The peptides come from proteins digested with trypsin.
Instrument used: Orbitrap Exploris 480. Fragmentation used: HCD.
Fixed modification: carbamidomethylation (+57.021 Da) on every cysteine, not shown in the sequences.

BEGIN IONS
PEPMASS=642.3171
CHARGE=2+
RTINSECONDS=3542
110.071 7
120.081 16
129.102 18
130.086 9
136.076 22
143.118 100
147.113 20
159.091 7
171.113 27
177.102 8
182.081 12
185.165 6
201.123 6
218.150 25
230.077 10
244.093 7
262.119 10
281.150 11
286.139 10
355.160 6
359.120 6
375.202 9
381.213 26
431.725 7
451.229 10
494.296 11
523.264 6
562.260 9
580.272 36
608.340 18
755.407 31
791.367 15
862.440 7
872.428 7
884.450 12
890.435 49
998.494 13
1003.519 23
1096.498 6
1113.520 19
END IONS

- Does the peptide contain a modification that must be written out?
  No modification to report.

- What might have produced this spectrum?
  GLDNEFNLYAK, 99%

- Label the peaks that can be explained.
  120.08 [imm F], 129.10 [y1-H2O], 130.09 [y1-NH3], 136.08 [imm Y], 143.12 [a2], 147.11 [y1], 171.11 [b2], 201.12 [y2-NH3], 218.15 [y2], 230.08 [int(DN)], 244.09 [int(NE)], 262.12 [int(FN)], 286.14 [b3], 359.12 [int(DNE)], 375.20 [int(FNL)], 381.21 [y3], 494.30 [y4], 608.34 [y5], 755.41 [y6], 884.45 [y7], 998.49 [y8], 1096.50 [y9-NH3], 1113.52 [y9]

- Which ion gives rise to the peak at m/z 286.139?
  m/z 286.139 is due to b3, that is, the first 3 residues (GLD), charge 1+.

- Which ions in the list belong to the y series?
  y1, y2, y3, y4, y5, y6, y7, y8 and y9.

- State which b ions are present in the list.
  b2 and b3.